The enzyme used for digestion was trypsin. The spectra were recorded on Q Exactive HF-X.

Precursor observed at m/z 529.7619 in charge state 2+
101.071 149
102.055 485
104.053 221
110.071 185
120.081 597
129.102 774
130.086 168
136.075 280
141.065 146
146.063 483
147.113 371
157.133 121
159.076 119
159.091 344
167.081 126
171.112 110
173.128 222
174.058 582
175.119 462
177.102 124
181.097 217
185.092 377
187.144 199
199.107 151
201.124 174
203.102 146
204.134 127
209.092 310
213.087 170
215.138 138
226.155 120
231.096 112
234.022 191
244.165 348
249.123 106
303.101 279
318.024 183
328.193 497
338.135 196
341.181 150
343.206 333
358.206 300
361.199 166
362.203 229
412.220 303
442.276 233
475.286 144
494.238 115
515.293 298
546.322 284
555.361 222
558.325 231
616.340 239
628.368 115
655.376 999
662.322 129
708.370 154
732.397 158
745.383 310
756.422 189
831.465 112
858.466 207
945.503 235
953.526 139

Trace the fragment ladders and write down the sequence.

Given a precursor m/z of 529.7619 and a charge of 2+, the neutral mass equals 1057.509 Da.

y fragments, read from the C-terminus, starting with one water and one proton (19.018):
y1 147.113: +128.095 = K
y2 244.165: +97.052 = P
y3 358.206: +114.041 = N
y5 558.325: +200.119 = possibly L/I + S, or T + V (order not shown)
y6 655.376: +97.051 = P
y7 756.422: +101.046 = T
Mass difference, last y ion to MH+: 302.09 = a stretch that the mass alone does not identify

The b ladder begins at 1.007 (a proton) and is read from the N-terminus:
b1 174.058: +173.051 = M with the terminal +42.01
b2 303.101: +129.043 = E

These singly charged ions give only part of the sequence: (ac)-METP<200.119>NPK.

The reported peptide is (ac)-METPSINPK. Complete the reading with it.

- SI: calculated 200.116, observed 200.119
The whole peptide comes to 1057.511 Da, against 1057.509 measured.

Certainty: almost certain, 99%
Ion assignments: 147.11 y1, 244.17 y2, 358.21 y3, 558.33 y5, 655.38 y6, 328.19 y6^2, 756.42 y7, 174.06 b1, 303.10 b2, 129.10 y1-18, 130.09 y1-17, 226.16 y2-18, 341.18 y3-17, 146.06 a1, 412.22 internal PSIN, 102.06 E immonium, 104.05 M immonium